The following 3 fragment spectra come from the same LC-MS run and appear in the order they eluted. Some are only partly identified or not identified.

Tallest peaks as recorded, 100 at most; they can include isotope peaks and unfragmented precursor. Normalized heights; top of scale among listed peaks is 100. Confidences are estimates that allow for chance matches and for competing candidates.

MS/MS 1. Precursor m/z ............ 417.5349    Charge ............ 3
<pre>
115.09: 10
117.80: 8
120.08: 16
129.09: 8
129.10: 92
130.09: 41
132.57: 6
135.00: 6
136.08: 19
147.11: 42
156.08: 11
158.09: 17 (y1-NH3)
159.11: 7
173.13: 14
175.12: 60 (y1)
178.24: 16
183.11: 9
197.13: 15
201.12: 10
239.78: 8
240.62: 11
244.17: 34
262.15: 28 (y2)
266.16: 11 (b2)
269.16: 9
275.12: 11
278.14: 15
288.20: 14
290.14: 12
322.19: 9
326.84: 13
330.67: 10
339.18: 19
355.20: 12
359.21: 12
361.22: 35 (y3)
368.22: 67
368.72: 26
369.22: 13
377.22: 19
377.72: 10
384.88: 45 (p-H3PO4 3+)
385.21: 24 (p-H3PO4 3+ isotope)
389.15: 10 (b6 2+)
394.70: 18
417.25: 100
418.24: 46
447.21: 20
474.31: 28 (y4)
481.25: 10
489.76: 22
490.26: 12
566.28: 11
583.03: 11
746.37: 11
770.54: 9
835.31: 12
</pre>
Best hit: KHSQT[Phospho]DLVSR
Estimated probability: 80%
Competing matches: KHS[Phospho]QTDLVSR, probability 20%
Measured neutral mass: 1249.583 Da

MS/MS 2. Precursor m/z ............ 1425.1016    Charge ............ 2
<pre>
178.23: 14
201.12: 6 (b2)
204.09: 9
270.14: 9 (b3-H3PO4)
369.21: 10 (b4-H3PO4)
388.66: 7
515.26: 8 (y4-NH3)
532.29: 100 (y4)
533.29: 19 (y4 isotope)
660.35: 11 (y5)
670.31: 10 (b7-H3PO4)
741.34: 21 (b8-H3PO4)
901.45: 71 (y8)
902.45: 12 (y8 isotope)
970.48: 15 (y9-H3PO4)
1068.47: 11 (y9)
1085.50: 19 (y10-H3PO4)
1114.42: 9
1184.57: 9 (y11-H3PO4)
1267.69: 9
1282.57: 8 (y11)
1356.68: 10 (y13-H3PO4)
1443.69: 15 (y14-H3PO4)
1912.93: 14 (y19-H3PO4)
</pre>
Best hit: TVS[Phospho]VEGDAPGSDLSTAVDS[Phospho]PGSQPPYR
Estimated probability: 75%
Competing matches: T[Phospho]VSVEGDAPGSDLSTAVDS[Phospho]PGSQPPYR, probability 10%
Measured neutral mass: 2848.189 Da

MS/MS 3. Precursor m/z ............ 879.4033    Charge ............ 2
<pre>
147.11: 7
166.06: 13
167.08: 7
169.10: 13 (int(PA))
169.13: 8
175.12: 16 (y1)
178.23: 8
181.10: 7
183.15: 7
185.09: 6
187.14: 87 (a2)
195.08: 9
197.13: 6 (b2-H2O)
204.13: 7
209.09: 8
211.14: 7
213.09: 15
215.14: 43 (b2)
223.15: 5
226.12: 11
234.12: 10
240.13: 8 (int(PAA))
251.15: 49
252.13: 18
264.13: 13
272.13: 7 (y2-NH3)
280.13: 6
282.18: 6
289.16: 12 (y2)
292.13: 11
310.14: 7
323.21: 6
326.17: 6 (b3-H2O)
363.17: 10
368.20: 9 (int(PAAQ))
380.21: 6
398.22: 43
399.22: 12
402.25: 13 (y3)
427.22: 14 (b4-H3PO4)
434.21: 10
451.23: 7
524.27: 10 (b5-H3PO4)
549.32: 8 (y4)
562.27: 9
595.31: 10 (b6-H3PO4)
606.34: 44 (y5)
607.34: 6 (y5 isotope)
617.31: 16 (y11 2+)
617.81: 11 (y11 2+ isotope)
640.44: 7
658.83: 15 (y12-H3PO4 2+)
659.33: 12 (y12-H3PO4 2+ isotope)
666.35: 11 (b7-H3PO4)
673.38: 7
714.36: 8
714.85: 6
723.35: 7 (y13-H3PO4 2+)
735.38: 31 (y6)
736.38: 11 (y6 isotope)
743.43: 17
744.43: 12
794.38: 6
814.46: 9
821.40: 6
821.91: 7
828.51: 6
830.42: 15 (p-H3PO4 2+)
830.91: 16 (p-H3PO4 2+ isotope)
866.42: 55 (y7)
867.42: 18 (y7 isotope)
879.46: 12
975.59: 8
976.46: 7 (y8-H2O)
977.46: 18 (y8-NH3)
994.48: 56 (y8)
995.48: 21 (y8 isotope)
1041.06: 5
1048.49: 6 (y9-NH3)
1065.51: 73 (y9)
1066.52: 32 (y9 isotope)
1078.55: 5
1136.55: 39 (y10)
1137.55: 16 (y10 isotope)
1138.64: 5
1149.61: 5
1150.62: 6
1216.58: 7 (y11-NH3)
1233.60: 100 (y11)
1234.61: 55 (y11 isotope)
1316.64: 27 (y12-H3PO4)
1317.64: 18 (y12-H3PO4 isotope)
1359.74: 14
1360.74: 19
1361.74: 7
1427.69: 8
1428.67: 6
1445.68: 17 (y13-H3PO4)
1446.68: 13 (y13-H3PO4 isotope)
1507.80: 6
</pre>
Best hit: TLET[Phospho]PAAQMEGFLNR
Estimated probability: 99%
Modified residues: phosphorylation on T4
Matched intensity: 66%
Measured neutral mass: 1756.792 Da

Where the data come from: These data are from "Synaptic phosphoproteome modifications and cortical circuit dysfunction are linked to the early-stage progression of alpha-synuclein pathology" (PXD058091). Organism of origin: Mus musculus. Mice were injected in the cortex or striatum with mouse alpha-synuclein preformed fibrils (PFFs) or monomeric alpha-synuclein as control to model early synucleinopathy. Phosphoproteomics of sensorimotor cortex homogenates 3 months post-injection compares PFF- versus monomer-injected animals for each injection site. Conditions of this sample: strain: C57; material: sensorimotor cortex homogenate; treatment: monomeric alpha-synuclein (control); time: 3 months post-injection; extract: phosphopeptide enrichment (PolyMAC). Cleaved with trypsin. Recorded with HCD fragmentation (instrument: Orbitrap Fusion Lumos).